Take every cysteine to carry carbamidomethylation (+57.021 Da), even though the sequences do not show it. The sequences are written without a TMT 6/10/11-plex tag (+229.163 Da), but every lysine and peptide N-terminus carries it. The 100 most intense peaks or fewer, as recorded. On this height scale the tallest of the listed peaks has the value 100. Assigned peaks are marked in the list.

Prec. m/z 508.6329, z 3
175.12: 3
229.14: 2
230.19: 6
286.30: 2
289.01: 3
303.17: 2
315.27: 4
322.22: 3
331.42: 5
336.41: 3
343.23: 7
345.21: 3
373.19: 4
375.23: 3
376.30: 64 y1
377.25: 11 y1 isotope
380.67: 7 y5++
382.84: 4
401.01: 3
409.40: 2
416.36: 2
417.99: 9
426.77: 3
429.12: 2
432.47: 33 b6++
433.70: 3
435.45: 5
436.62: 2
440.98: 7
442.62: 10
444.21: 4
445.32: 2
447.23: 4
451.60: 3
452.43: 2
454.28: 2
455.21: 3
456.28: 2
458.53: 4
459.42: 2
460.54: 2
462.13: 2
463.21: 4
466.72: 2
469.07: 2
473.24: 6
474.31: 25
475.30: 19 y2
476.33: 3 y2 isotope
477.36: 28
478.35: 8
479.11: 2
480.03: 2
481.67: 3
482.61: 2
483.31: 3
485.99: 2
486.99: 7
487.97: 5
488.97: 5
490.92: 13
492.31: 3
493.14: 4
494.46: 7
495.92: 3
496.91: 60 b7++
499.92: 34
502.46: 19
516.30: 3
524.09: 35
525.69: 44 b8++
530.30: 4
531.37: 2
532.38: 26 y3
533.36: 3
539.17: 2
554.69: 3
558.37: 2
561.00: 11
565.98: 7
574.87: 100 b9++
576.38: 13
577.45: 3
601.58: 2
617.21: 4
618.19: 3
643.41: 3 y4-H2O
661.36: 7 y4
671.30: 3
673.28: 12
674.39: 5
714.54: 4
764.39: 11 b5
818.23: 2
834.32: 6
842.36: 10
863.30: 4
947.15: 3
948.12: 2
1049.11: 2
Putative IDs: {"QTSAFVEGVK": "confident, 99%"}
Mods: only the fixed ones | Elemental formula: C63[13C]8H116N14[15N]2O20 | Precursor error: +0.5 ppm | Bond coverage: 5 of 9 | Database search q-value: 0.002 | Source protein: tRNA pseudouridine(38/39) synthase (PUS3, Q9BZE2) | Organism: Homo sapiens

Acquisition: The sample derives from Homo sapiens. Sample details: run type: fraction series; material: hiPSC-derived pancreatic endocrine cells and adult pancreatic islets (mixed in TMT pool); extract: basic pH reversed-phase peptide fraction. The protease used was trypsin. Acquired on Orbitrap Fusion with CID. MS2 resolution: low (0.5 m/z tolerance).